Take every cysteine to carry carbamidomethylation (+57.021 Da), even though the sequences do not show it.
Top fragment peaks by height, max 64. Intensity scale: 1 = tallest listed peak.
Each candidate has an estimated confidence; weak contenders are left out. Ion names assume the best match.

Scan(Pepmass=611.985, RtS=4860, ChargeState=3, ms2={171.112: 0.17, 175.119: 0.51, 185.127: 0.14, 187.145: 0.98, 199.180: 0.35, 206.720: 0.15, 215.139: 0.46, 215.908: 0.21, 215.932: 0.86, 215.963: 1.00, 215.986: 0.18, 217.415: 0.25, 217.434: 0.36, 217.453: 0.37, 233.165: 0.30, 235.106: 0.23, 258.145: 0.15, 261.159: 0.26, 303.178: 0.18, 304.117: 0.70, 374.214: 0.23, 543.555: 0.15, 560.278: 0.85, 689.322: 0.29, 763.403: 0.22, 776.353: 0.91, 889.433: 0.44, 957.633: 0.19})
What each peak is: 171.112 = int. AV, 175.119 = y1, 187.145 = a2, 215.139 = b2, 258.145 = int. VSA, 303.178 = y2, 374.214 = y3, 560.278 = y5, 689.322 = y6, 776.353 = y7, 889.433 = y8
Matches: {"TLVSAVGSMVLSEGEAQR": "90%"}
Mods: none | Chemical formula: C76H132N22O28S | Calculated mass: 1832.9302 Da | Cleavages seen: 8 of 17 | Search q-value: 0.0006 | Protein match: Ribosome binding protein 1 (RRBP1, F1MDC1) | Taxon: Bos taurus | Precursor neutral mass: 1832.933 Da

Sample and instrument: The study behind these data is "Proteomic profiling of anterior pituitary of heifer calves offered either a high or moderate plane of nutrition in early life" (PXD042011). The sample was taken from Bos taurus. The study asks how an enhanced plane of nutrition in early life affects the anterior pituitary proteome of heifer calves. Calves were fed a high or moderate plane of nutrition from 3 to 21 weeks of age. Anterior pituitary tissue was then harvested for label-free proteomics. Sample conditions: material: anterior pituitary; time: 21 weeks of age. Protein cleavage by trypsin. Mass spectrometer Q Exactive HF, fragmentation HCD.